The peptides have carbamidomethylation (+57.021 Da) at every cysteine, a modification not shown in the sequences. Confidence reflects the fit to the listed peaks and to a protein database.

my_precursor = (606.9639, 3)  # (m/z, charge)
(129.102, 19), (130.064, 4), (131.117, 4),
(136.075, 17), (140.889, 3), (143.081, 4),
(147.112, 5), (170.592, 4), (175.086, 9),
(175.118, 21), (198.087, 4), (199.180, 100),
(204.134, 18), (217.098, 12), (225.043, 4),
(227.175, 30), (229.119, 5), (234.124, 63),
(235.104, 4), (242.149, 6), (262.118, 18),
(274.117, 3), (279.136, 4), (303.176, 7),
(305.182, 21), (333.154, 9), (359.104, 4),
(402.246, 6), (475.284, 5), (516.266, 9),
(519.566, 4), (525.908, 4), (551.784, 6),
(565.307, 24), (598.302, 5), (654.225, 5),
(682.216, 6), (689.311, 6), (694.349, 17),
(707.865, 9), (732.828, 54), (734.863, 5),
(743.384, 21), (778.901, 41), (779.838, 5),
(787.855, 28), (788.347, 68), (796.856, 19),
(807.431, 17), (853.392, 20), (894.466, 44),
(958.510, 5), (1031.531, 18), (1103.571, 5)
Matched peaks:
- 175.118: y1
- 303.176: y2
- 402.246: y3
- 565.307: y4
- 694.349: y5
- 807.431: y6
- 894.466: y7
- 1031.531: y8
- 516.266: y8^2
- 551.784: y9^2
- 689.311: y11^2
- 732.828: y12^2
- 796.856: y13^2
- 853.392: y14^2
- 227.175: b2
- 787.855: y13-18^2
- 199.180: a2
- 242.149: int. LQ
- 136.075: imm(Y)
Top candidate: ILQSCDAHSLEYVQR [high]
Modifications: only the fixed ones
Precursor mass error: -1.7 ppm
Share of listed intensity explained: 52%
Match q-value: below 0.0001
Protein match: Eukaryotic translation initiation factor 3 subunit C (TRIADDRAFT_57236, B3RYW2)
Position in protein: 417-431
Stretches of unproven order: C5-D6

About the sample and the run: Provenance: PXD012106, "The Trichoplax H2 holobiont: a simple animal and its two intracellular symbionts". The sample originates from Trichoplax sp. H2. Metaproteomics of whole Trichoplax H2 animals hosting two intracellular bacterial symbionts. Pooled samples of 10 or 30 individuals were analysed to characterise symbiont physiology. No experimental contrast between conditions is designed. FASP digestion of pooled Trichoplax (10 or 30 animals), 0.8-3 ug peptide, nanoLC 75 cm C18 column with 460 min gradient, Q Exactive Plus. Proteolysis was carried out with trypsin. Which fragmentation method? HCD.